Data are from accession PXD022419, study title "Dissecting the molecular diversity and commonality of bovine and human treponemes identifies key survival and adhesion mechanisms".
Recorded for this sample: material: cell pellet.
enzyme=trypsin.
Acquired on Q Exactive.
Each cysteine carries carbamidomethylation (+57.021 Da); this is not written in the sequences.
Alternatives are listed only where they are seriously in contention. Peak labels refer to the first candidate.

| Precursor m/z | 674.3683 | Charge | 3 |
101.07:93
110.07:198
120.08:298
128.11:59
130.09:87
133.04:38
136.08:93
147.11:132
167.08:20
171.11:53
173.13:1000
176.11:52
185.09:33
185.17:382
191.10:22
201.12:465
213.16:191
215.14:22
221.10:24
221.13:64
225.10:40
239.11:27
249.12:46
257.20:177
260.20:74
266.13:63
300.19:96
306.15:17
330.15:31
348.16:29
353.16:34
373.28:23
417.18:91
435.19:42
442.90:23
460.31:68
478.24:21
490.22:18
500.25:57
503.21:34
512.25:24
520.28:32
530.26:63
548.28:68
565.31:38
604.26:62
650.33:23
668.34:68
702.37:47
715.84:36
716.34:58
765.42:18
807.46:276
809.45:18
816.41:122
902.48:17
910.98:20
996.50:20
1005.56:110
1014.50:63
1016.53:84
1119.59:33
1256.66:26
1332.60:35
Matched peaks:
  173.13 a2+
  201.12 b2+
  185.17 int(VL-CO)
  807.46 y7+
  110.07 imm H
  213.16 int(VL)
  147.11 y1+
  1005.56 y9+
  300.19 b3+
  136.08 imm Y
  101.07 imm Q
  130.09 y1-NH3+
  1016.53 b9+
  260.20 y2+
  548.28 int(PSYSL)
  460.31 y4+
  266.13 int(HQ)
  500.25 b9-NH3++
  435.19 int(PSYS)
  225.10 int(SH)
  353.16 int(SHQ)
  1119.59 y10+
  185.09 int(PS)
  330.15 int(PSY-H2O)
  348.16 int(PSY)
  1256.66 y11+
  373.28 y3+
  910.98 y16++
  167.08 int(PS-H2O)
  765.42 b7+
  490.22 int(SHQH)
  902.48 b8+
Top candidate: TVVLSHQHNPTPSYSLIK
How sure: almost certain, 99%
Formula: C91H145N25O27
Calculated mass: 2020.0742 Da
Precursor mass error: +4.4 ppm
Bonds covered: 10 of 17
Protein: S-adenosylmethionine synthase (metK, A0A0B7GQP7)
Residues: 189-206
Order not shown by the fragments: T1-V2, L4-Q7, P10-T11, P12-Y14